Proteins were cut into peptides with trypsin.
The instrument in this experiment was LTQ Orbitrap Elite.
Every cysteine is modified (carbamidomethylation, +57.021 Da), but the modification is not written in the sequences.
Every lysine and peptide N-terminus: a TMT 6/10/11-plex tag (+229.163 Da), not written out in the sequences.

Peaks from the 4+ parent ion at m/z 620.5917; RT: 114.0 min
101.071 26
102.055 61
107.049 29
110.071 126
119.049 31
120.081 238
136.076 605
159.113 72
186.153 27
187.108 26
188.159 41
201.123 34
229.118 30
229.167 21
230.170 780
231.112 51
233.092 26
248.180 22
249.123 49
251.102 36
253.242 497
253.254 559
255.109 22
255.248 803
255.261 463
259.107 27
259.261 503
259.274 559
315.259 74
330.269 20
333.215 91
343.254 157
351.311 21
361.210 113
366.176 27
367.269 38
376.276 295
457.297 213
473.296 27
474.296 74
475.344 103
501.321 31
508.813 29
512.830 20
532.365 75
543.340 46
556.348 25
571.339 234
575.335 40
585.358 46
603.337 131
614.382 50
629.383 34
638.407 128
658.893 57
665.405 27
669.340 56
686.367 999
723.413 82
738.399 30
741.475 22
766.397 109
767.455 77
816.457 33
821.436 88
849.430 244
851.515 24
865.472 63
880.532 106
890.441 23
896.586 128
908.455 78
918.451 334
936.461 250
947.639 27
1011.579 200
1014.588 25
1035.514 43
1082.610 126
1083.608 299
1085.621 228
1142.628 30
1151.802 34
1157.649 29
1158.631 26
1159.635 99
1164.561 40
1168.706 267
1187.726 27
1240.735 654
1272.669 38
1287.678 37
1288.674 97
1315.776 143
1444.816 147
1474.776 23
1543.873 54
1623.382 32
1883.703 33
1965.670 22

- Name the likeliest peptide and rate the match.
  LNNDYSVEFGSQYKK (0.99)

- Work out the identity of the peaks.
  immonium Q at 101.071; immonium E at 102.055; immonium F at 120.081; immonium Y at 136.076; cleaved tag at 230.170; a1 at 315.259; b1 at 343.254; y2(2+) at 367.269; y1 at 376.276; b2 at 457.297; y4(2+) at 512.830; a3 at 543.340; y5(2+) at 556.348; b3 at 571.339; b4-NH3 at 669.340; b4 at 686.367; a5 at 821.436; b5 at 849.430; b6-H2O at 918.451; b6 at 936.461; b8 at 1164.561; y6 at 1168.706; y7 at 1315.776; y8 at 1444.816; y9 at 1543.873

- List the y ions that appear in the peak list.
  y1, y2, y4, y5, y6, y7, y8 and y9.